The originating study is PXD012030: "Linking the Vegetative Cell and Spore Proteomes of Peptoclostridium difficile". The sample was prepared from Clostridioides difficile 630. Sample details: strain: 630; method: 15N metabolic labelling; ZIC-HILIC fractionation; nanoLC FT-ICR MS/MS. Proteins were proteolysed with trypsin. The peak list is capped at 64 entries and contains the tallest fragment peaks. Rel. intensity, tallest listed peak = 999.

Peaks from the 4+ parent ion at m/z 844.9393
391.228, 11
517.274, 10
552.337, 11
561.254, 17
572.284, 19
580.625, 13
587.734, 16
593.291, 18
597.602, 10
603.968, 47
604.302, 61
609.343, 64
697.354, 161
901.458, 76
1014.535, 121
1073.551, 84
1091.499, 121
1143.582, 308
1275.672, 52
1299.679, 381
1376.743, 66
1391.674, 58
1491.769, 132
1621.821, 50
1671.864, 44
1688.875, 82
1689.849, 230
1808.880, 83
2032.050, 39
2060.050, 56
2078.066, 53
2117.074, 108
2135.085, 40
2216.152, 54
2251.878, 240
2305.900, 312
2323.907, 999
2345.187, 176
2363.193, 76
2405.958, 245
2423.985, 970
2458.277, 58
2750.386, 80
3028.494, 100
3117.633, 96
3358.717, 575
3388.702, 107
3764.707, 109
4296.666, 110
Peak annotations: 609.343 y4, 901.458 y6, 1014.535 y7, 1143.582 y8, 1299.679 y10, 1671.864 y14-18, 1688.875 precursor^2, 2060.050 b18-18, 2078.066 b18, 2117.074 b19-18, 2135.085 b19, 2216.152 b20-18, 2345.187 b21-18, 2363.193 b21, 2458.277 b22-18, 2750.386 b24-18
Peptide: EMVENDKNVYRPLVVGPHGVEIYEYLWK (90%)
Molecular formula: C156H234N38O44S
Mass error: +9.4 ppm
Share of listed intensity explained: 26%
Backbone bonds with an ion: 6 of 27
Source protein: ABC-type transport system, sugar-family extracellular solute-binding protein (CD630_25500, Q182N7)
Position in protein: 369-396
Organism: Clostridioides difficile
Measured neutral mass: 3375.728 Da
Residues the ladder does not order: E1-H18, Y23-E24, Y25-K28